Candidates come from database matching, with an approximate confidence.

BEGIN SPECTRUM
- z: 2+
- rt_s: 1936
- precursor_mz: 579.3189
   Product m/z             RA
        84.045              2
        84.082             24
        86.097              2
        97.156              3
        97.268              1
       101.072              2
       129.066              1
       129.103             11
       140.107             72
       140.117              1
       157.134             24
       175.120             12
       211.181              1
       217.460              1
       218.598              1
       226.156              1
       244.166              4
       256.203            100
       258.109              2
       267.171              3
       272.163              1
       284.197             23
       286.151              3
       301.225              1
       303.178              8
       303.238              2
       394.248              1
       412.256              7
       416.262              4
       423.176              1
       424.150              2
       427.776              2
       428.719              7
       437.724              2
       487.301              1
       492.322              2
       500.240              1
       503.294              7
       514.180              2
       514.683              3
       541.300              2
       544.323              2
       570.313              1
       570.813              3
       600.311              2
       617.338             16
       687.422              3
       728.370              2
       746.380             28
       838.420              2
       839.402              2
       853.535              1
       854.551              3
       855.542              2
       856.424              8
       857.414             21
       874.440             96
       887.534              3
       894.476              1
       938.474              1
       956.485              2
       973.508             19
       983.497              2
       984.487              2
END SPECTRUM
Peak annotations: y1 +R at 175.120; y2 +Q at 303.178; y3 +I at 416.262; y4 +S at 503.294; y5 +N at 617.338; y6 +E at 746.380; y7 +Q at 874.440; y7^2+ at 437.724; y8 +V at 973.508; b2 +K(+56.03)V at 284.197; b3 +Q at 412.256; b4 +E at 541.300; y2-NH3 at 286.151; y5-NH3 at 600.311; y6-H2O at 728.370; y7-H2O at 856.424; y7-NH3 at 857.414; y7-H2O^2+ at 428.719; y8-NH3 at 956.485; b2-NH3 at 267.171; b3-H2O at 394.248; a1 at 157.134; a2 at 256.203; p-H2O^2+ at 570.313; QE internal at 258.109; Imm-E-H2O at 84.045; Imm-L/I at 86.097; Imm-Q at 101.072
Possible sequences:
1) K(+56.03)VQENSIQR, probability 0.90
Modified residues: propionylation on K1
Elemental formula: C48H84N16O17
Theoretical neutral mass: 1156.6200 Da
Mass error: +2.8 ppm
Share of listed intensity explained: 71%
Bonds covered: 8 of 8
Observed mass: 1156.623 Da
Order not fixed by the main ion series: none

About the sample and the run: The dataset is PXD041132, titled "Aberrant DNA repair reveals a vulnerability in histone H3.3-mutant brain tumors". Biological source: Homo sapiens. Conditions of this sample: strain: U2OS; material: cells (histone gel bands from total extract). The sample was digested using trypsin. Acquisition details: instrument Q Exactive HF, fragmentation HCD.